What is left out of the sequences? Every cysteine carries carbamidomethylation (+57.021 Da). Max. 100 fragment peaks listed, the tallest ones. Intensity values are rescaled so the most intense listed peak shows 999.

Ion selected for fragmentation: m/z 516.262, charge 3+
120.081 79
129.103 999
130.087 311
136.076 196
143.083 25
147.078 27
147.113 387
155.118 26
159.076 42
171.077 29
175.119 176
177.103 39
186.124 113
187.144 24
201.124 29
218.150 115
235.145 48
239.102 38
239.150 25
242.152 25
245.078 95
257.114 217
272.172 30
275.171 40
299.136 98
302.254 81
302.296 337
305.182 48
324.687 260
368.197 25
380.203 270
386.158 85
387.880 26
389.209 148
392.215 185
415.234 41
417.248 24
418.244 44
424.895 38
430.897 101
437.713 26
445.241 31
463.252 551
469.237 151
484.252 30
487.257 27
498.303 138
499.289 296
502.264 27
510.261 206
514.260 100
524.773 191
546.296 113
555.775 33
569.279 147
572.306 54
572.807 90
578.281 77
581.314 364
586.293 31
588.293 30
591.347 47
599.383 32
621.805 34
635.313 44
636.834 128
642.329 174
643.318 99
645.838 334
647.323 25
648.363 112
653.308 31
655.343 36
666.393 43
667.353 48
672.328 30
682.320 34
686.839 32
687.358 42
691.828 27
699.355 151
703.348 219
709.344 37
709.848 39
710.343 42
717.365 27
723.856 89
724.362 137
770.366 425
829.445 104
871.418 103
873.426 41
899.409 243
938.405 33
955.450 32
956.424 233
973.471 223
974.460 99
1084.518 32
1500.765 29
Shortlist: {"[+27.9949]-LDELRDEGKASSAK": "90%"}
Explained intensity: 65%; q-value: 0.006; Protein match: Albumin (ALB, P02768); Residues: 206-219; Species: Homo sapiens; Precursor neutral mass: 1545.764 Da; Residues the ladder does not order: none
Labelled peaks:
mz,ion
147.113,y1 +K
218.150,y2 +A
305.182,y3 +S
392.215,y4 +S
463.252,y5 +A
591.347,y6 +K
648.363,y7 +G
324.687,y7^2
389.209,y8^2 +E
524.773,y10^2 +RD
581.314,y11^2 +L
387.880,y11^3
645.838,y12^2 +E
703.348,y13^2 +D
469.237,y13^3
257.114,b2 +[+27.9949]-LD
386.158,b3 +E
655.343,b5 +LR
770.366,b6 +D
899.409,b7 +E
956.424,b8 +G
1084.518,b9 +K
578.281,b10^2 +A
621.805,b11^2 +S
129.103,y1-H2O
130.087,y1-NH3
201.124,y2-NH3
445.241,y5-H2O
380.203,y8-H2O^2
437.713,y9-H2O^2
572.306,y11-H2O^2
572.807,y11-NH3^2
636.834,y12-H2O^2
239.102,b2-H2O
569.279,b10-H2O^2
691.828,b13-H2O^2
871.418,a7
510.261,precursor-H2O^3
159.076,AS internal
186.124,GK internal
245.078,DE internal
514.260,DELR internal

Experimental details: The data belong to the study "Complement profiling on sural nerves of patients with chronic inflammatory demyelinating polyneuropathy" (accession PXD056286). The sample was prepared from Homo sapiens. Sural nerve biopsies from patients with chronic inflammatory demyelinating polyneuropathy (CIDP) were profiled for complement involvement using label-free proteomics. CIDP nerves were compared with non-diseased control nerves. Recorded for this sample: material: sural nerve. The proteins were cleaved with trypsin. Instrument and fragmentation method: Q Exactive HF, HCD.